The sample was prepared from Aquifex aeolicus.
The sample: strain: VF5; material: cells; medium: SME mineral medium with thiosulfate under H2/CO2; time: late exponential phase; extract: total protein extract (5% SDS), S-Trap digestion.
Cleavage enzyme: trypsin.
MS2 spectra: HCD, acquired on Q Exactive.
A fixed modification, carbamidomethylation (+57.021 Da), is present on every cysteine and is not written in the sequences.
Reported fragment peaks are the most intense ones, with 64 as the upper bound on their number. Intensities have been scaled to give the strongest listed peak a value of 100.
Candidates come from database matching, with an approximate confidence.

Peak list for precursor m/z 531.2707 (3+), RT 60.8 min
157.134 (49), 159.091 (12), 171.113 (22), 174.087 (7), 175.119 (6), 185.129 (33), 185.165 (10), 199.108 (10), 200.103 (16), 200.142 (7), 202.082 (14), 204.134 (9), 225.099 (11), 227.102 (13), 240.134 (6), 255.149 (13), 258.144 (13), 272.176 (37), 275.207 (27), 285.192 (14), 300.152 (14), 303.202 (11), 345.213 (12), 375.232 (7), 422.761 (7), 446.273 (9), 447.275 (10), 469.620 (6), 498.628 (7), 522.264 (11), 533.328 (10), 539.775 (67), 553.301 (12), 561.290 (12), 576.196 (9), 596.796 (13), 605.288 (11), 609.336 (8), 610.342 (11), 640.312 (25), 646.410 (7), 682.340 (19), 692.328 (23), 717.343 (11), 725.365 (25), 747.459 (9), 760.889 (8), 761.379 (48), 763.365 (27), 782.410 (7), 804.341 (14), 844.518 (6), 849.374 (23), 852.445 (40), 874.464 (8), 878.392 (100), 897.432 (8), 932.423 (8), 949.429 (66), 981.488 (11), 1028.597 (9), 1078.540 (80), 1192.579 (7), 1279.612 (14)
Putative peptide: AAGISNPEGIEYDKK
How sure: very strong, 99%
PTMs: none | Precursor mass error: +0.8 ppm | Explained intensity: 32% | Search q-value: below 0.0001 | Protein's organism: Aquifex aeolicus | Order not shown by the fragments: G9-I10, Y12-D13
Peak labels:
200.103,b3
240.134,int. GIS-H2O
258.144,int. GIS
275.207,y2
539.775,y9^2+
553.301,y4
596.796,y10^2+
640.312,y11^2+
682.340,y5
725.365,y13^2+
760.889,y14^2+
852.445,y7
981.488,y8
1078.540,y9
1192.579,y10
1279.612,y11
Likely co-fragmented peptide: VSHLKPSPTLTITAK (3+, m/z 531.65): y5 533.328, y6 646.410, y7 747.459, y8 844.518, y10 1028.597